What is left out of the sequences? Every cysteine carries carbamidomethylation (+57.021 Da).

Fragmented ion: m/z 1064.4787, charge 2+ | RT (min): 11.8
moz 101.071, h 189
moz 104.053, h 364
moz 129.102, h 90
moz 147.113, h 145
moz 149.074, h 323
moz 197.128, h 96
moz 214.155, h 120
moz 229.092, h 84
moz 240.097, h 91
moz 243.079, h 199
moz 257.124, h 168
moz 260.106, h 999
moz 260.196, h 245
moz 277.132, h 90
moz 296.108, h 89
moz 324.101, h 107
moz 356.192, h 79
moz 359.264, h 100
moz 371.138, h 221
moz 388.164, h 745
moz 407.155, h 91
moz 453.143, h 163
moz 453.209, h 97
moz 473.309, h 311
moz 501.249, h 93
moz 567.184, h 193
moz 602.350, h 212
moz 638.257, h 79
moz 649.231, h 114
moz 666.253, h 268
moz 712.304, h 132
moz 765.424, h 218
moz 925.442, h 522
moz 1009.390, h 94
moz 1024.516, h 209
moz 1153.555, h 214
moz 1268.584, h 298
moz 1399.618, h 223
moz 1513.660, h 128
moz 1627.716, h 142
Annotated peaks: 260.106 -> b2, 388.164 -> b3, 925.442 -> y7, 104.053 -> imm(M), 473.309 -> y4, 1268.584 -> y10, 260.196 -> y2, 1399.618 -> y11, 371.138 -> b3-NH3, 1153.555 -> y9, 602.350 -> y5, 1024.516 -> y8, 243.079 -> b2-NH3, 567.184 -> int(CYEN), 101.071 -> imm(Q), 257.124 -> int(QQ), 453.143 -> int(CYE), 147.113 -> y1, 1627.716 -> y13, 712.304 -> b6-NH3, 1513.660 -> y12, 324.101 -> int(CY), 359.264 -> y3, 501.249 -> b4, 407.155 -> int(YEN), 129.102 -> y1-H2O, 296.108 -> int(CY-CO), 229.092 -> int(NN), 356.192 -> int(QLN)
Best match: MQQLNNMDEVCYENVLK
Confidence: 0.99
Could also be: none in contention
Molecular formula: C88H142N24O31S3 | Calculated mass: 2126.9435 Da | Precursor mass error: -0.3 ppm | Share of listed intensity explained: 81% | Bond coverage: 14 of 16 | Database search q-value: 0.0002 | Observed mass: 2126.943 Da

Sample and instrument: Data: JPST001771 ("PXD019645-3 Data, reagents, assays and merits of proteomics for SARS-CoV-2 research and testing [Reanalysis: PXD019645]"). Conditions of this sample: material: cells. enzyme=trypsin. Mass spectrometer used: Orbitrap Fusion Lumos.